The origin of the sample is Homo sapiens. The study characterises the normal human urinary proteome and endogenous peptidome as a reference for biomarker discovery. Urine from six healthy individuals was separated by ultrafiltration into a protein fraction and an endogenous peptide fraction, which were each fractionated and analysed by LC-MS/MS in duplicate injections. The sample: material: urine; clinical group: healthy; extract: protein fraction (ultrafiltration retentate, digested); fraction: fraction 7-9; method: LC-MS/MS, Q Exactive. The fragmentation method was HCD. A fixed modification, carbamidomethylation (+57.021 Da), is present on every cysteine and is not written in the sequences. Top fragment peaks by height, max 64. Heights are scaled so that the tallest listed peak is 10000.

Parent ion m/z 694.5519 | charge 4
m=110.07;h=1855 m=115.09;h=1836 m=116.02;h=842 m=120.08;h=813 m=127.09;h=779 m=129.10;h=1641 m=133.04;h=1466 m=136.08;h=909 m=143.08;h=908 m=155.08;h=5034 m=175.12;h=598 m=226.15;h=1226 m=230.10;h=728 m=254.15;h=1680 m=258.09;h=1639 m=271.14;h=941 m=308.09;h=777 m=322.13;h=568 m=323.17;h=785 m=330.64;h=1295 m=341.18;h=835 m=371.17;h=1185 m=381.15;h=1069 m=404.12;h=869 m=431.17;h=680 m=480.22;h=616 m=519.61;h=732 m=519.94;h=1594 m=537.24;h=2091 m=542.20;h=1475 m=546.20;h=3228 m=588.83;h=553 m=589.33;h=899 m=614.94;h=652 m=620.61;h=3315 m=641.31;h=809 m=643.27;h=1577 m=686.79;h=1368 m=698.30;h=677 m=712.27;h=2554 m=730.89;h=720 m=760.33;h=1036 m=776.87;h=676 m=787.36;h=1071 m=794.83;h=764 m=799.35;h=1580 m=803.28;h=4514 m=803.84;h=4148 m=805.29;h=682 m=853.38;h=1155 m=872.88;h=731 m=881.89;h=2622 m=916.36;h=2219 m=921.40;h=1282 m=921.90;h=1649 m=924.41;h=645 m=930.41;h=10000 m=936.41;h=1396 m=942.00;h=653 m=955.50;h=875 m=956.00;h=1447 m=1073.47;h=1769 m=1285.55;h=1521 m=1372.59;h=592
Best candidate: AAQCDPCIPGVSFSPDHHTRPHCE (confidence 0.99)
PTMs: only the fixed ones
Formula: C115H171N37O38S3
Protein match: CD27 antigen (CD27, P26842)
Location: 59-82
Labelled peaks: 110.07 is imm H, 115.09 is a2+, 120.08 is imm F, 127.09 is internal PG-CO, 133.04 is imm C(cam), 143.08 is b2+, 155.08 is internal PG, 230.10 is internal PC-CO, 254.15 is internal PGV, 258.09 is internal PC, 271.14 is b3+, 308.09 is y2+, 341.18 is internal PGVS, 371.17 is internal PCI, 404.12 is internal QCD, 431.17 is b4+, 537.24 is y8++, 542.20 is y4+, 546.20 is b5+, 620.61 is y16+++, 643.27 is y10++, 686.79 is y11++, 698.30 is y5+, 760.33 is y12++, 794.83 is y13-H2O++, 799.35 is y6+, 803.28 is b7+, 803.84 is y13++, 853.38 is y14++, 872.88 is y15-H2O++, 881.89 is y15++, 916.36 is b8+, 921.90 is y16-NH3++, 930.41 is y16++, 936.41 is y7+, 1073.47 is y8+, 1285.55 is y10+, 1372.59 is y11+